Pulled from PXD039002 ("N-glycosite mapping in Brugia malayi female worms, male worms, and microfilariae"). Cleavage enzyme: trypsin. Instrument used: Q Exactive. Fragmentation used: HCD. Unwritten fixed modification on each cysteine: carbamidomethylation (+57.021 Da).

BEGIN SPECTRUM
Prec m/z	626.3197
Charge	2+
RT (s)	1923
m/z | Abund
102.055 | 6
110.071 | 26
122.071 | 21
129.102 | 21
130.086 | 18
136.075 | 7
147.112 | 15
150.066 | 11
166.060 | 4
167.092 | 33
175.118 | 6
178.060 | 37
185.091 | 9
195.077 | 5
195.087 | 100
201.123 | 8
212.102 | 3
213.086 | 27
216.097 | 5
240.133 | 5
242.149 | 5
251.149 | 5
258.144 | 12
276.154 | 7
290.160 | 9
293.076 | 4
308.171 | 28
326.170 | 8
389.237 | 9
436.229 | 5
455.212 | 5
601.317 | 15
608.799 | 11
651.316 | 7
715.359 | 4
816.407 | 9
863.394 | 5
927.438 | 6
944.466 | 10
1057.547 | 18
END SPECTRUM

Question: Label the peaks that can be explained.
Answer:
b2 195.087
a2 167.092
b3 308.171
internal PD 213.086
immonium H 110.071
y1-H2O 129.102
y9 1057.547
y1-NH3 130.086
y1 147.112
y5 601.317
y2-H2O 258.144
y8 944.466
internal PD-CO 185.091
b3-H2O 290.160
y3 389.237
y7 816.407
internal PDL 326.170
y2 276.154
b6 651.316
immonium E 102.055
y8-NH3 927.438
b4 436.229
internal TN 216.097
internal HL 251.149
internal LQ 242.149
b8 863.394
internal PDLE 455.212
y6 715.359
internal NP 212.102

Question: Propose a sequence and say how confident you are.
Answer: GHLQTNPDLEK (confidence 99%)

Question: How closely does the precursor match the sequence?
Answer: The calculated value is m/z 626.3200, and the resulting error is -0.5 ppm.

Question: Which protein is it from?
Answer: 60S acidic ribosomal protein P0 (bma-rla-0, A0A0K0IYX6), residues 67 to 77.

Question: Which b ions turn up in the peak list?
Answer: b2, b3, b4, b6 and b8.

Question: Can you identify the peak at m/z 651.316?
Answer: m/z 651.316 corresponds to b6, i.e. the first 6 residues (GHLQTN), charge 1+.